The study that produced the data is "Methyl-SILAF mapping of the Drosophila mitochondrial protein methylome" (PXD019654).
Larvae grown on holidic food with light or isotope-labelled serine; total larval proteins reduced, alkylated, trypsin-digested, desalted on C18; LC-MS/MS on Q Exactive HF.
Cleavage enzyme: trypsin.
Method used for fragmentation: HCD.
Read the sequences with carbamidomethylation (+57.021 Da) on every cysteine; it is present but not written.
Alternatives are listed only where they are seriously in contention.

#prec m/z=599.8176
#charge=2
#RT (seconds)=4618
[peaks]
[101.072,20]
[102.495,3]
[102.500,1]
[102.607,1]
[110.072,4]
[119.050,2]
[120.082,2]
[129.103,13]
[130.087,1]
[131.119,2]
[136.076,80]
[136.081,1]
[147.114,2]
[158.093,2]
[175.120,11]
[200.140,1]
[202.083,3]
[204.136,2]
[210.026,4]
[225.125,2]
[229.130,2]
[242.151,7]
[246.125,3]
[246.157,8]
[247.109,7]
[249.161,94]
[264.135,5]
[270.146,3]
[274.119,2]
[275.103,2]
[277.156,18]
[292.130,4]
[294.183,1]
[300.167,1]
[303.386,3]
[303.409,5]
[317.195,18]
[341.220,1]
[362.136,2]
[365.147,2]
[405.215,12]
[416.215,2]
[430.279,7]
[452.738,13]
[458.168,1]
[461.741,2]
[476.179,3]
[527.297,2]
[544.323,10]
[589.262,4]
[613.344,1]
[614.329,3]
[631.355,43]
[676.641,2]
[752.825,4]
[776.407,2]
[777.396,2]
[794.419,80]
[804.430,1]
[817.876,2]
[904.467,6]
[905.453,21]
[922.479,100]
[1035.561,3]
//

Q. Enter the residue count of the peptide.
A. 10 amino acid residues.

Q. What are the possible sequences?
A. YIQYSNIAAR
Confidence: near certain, 99%
Close rivals: none close

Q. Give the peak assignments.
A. 922.479 [y8+]; 249.161 [a2+]; 136.076 [immonium Y]; 794.419 [y7+]; 631.355 [y6+]; 905.453 [y8-NH3+]; 101.072 [immonium Q]; 317.195 [y3+]; 277.156 [b2+]; 452.738 [y8-H2O++]; 405.215 [b3+]; 175.120 [y1+]; 544.323 [y5+]; 246.157 [y2+]; 430.279 [y4+]; 242.151 [internal IQ]; 904.467 [y8-H2O+]; 264.135 [internal QY-CO]; 292.130 [internal QY]; 1035.561 [y9+]; 614.329 [y6-NH3+]; 202.083 [internal SN]; 777.396 [y7-NH3+]; 776.407 [y7-H2O+]; 461.741 [y8++]; 365.147 [internal YSN]; 158.093 [y1-NH3+]; 527.297 [y5-NH3+]; 229.130 [y2-NH3+]; 300.167 [y3-NH3+]; 613.344 [y6-H2O+]

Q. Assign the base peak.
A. The peak at m/z 922.479 is the ion y8+, which here means the last 8 residues (QYSNIAAR), charge 1+.

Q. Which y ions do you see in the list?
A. y1, y2, y3, y4, y5, y6, y7, y8 and y9.

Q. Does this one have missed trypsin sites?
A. Zero missed sites.